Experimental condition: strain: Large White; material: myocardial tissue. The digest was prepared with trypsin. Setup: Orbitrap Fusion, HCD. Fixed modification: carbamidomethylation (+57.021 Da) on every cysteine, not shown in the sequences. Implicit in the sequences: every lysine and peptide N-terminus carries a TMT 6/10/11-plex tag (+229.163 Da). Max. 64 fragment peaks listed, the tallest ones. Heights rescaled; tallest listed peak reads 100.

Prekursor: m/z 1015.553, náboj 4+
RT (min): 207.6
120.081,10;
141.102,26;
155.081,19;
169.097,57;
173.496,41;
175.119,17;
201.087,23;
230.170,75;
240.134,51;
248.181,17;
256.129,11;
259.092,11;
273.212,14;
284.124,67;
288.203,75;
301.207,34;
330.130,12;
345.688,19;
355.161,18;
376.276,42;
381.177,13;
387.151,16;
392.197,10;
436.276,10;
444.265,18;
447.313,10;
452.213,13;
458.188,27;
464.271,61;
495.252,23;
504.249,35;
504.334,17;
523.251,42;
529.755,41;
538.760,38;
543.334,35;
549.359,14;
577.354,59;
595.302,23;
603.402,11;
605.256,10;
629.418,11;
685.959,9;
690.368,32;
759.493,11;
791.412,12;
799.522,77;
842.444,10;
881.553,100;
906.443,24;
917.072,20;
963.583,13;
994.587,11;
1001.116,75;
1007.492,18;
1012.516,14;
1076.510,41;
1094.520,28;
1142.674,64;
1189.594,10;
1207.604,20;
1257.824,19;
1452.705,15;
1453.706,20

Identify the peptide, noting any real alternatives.
DVVM(+15.99)TDTSIAEEPAAPGEPAAPFFITKPVVQK
Confidence: high, 99%
Alternative assignments: -

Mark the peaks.
| m/z | ion |
|---|---|
| 376.276 | y1 |
| 504.334 | y2 |
| 603.402 | y3 |
| 799.522 | y5 |
| 1257.824 | y7 |
| 629.418 | y7++ |
| 685.959 | y8++ |
| 759.493 | y9++ |
| 881.553 | y11++ |
| 917.072 | y12++ |
| 1001.116 | y14++ |
| 1142.674 | y17++ |
| 444.265 | b2 |
| 543.334 | b3 |
| 690.368 | b4 |
| 791.412 | b5 |
| 906.443 | b6 |
| 1007.492 | b7 |
| 1094.520 | b8 |
| 1207.604 | b9 |
| 842.444 | b6-CH4SO |
| 1076.510 | b8-H2O |
| 1189.594 | b9-H2O |
| 240.134 | int PAA |
| 284.124 | int PGE |
| 330.130 | int AEE |
| 355.161 | int APGE |
| 381.177 | int PGEP |
| 392.197 | int PFF |
| 452.213 | int PGEPA |
| 523.251 | int PAAPGE |
| 963.583 | int PFFITK |
| 120.081 | Imm-F |
| 230.170 | cleaved tag |